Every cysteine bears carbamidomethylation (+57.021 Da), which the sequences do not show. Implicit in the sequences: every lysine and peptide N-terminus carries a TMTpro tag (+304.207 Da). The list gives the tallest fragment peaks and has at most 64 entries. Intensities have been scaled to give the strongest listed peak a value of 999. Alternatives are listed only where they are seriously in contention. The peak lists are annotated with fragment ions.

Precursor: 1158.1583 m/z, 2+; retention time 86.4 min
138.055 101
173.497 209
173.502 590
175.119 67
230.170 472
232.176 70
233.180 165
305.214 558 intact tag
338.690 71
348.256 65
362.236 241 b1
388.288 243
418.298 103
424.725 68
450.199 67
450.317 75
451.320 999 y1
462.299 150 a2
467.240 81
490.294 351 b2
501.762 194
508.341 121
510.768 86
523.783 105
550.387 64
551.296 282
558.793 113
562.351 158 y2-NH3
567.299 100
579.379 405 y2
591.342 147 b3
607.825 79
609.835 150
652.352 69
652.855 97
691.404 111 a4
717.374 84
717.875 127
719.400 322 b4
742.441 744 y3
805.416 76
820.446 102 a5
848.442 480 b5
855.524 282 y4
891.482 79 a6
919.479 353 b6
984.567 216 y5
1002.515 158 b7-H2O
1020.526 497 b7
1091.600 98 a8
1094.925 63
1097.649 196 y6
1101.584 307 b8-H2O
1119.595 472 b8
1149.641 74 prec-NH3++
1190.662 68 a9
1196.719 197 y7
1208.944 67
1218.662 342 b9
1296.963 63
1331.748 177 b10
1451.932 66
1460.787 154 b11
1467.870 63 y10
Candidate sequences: {"GQTQEATVVLEIYQK": "99%"}
Calculated mass: 2314.3030 Da
Precursor error: -0.4 ppm
Intensity explained: 66%
Protein: Neural cell adhesion molecule 2 (Ncam2, Q6RKB3)
Protein's organism: Rattus norvegicus
Precursor neutral mass: 2314.302 Da
Residues the ladder does not order: none

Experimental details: Species sampled: Rattus norvegicus. Conditions of this sample: material: whole brain. Proteins were subjected to digestion with trypsin. Fragment spectra were generated by HCD and measured on Orbitrap Fusion.